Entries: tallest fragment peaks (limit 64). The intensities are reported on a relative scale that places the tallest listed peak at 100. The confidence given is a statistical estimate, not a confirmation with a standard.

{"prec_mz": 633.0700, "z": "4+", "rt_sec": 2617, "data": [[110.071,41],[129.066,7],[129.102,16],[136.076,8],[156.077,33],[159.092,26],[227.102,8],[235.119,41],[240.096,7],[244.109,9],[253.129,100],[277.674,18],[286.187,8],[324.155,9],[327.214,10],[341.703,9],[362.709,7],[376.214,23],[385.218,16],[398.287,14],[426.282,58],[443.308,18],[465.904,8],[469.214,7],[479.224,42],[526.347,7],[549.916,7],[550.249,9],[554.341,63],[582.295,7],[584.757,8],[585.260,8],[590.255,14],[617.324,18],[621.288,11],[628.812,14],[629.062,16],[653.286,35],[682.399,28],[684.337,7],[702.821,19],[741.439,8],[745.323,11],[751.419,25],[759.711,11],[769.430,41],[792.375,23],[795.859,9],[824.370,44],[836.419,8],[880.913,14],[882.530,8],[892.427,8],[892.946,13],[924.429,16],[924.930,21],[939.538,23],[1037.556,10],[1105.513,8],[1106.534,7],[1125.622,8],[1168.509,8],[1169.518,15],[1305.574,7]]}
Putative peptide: RLGVQQSLGWVHYM(ox)IHEPEPH
Confidence: 99%
Modifications: oxidation on M14
Calculated mass: 2528.2383 Da
Backbone bonds with an ion: 15 of 20
From protein: Cyclin-dependent kinases regulatory subunit 2 (CKS2, P33552)
Protein's organism: Homo sapiens
Precursor neutral mass: 2528.251 Da
Residues whose order the peaks leave open: R1-G3, Y13-M14, H16-E17, P18-E19
Fragment annotation: 110.071 = imm. H; 136.076 = imm. Y; 156.077 = y1+; 159.092 = imm. W; 227.102 = int(EP); 235.119 = y2-H2O+; 244.109 = int(GW); 253.129 = y2+; 277.674 = b5++; 324.155 = int(PEP); 327.214 = b3+; 341.703 = b6++; 376.214 = b7-H2O++; 385.218 = b7++; 398.287 = a4+; 426.282 = b4+; 479.224 = y4+; 526.347 = a5+; 549.916 = y13+++; 550.249 = y13+++ M+1; 554.341 = b5+; 584.757 = y9++; 585.260 = y9++ M+1; 590.255 = y5-H2O+; 621.288 = y10-CH4SO++; 628.812 = parent-NH3++++; 629.062 = parent-NH3++++ M+1; 653.286 = y10++; 682.399 = b6+; 702.821 = y11++; 741.439 = a7+; 745.323 = y6+; 751.419 = b7-H2O+; 759.711 = b19+++; 769.430 = b7+; 792.375 = y13-CH4SO++; 795.859 = y12++; 824.370 = y13++; 836.419 = b14++; 880.913 = y14++; 892.427 = y15-CH4SO++; 924.429 = y15++; 924.930 = y15++ M+1; 939.538 = b9+; 1125.622 = b10+; 1168.509 = y9+; 1305.574 = y10+

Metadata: Origin (species): Homo sapiens. Fragmentation | HCD.